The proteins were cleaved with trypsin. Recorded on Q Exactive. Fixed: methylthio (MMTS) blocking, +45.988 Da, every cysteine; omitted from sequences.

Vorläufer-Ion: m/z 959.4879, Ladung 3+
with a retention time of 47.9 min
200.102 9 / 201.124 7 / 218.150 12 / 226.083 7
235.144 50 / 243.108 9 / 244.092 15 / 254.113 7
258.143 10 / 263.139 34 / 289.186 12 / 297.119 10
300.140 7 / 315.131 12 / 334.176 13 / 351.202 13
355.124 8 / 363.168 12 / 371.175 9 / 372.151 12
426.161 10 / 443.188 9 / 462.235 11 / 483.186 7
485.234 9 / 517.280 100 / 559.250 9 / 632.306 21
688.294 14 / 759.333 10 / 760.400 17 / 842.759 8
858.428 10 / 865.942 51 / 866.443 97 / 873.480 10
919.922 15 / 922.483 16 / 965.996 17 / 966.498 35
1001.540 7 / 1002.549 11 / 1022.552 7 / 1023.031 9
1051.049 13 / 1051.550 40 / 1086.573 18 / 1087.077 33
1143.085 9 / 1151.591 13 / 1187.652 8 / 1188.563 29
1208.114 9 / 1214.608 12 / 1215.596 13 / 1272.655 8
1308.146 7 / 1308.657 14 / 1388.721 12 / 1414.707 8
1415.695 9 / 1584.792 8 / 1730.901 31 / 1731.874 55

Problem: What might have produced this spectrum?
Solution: VYAQNEAGLSLPSSASNSVQIKDPMAAK
ID confidence: high, 99%

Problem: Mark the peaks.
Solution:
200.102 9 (int AQ) / 201.124 7 (y2-NH3) / 218.150 12 (y2) / 226.083 7 (int NE-H2O)
235.144 50 (a2) / 243.108 9 (int QN) / 244.092 15 (int NE) / 254.113 7 (n/a)
258.143 10 (int GLS) / 263.139 34 (b2) / 289.186 12 (y3) / 297.119 10 (int NEA-H2O)
300.140 7 (int PMA) / 315.131 12 (int NEA) / 334.176 13 (b3) / 351.202 13 (n/a)
355.124 8 (n/a) / 363.168 12 (int YAQ) / 371.175 9 (int PMAA) / 372.151 12 (int QNE)
426.161 10 (n/a) / 443.188 9 (int AQNE) / 462.235 11 (b4) / 483.186 7 (n/a)
485.234 9 (n/a) / 517.280 100 (y5) / 559.250 9 (b5-NH3) / 632.306 21 (y6)
688.294 14 (b6-NH3) / 759.333 10 (b7-NH3) / 760.400 17 (y7) / 842.759 8 (n/a)
858.428 10 (n/a) / 865.942 51 (y17++) / 866.443 97 (y17++ iso1) / 873.480 10 (y8)
919.922 15 (n/a) / 922.483 16 (y18++) / 965.996 17 (y19++) / 966.498 35 (y19++ iso1)
1001.540 7 (y9) / 1002.549 11 (n/a) / 1022.552 7 (y20++) / 1023.031 9 (n/a)
1051.049 13 (y21++) / 1051.550 40 (n/a) / 1086.573 18 (y22++) / 1087.077 33 (y22++ iso1)
1143.085 9 (n/a) / 1151.591 13 (n/a) / 1187.652 8 (y11) / 1188.563 29 (n/a)
1208.114 9 (y24++) / 1214.608 12 (n/a) / 1215.596 13 (n/a) / 1272.655 8 (n/a)
1308.146 7 (n/a) / 1308.657 14 (n/a) / 1388.721 12 (y13) / 1414.707 8 (n/a)
1415.695 9 (n/a) / 1584.792 8 (n/a) / 1730.901 31 (n/a) / 1731.874 55 (n/a)

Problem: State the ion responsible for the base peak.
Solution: The ion y5 gives the peak at m/z 517.280; it corresponds to the last 5 residues (PMAAK), charge 1+.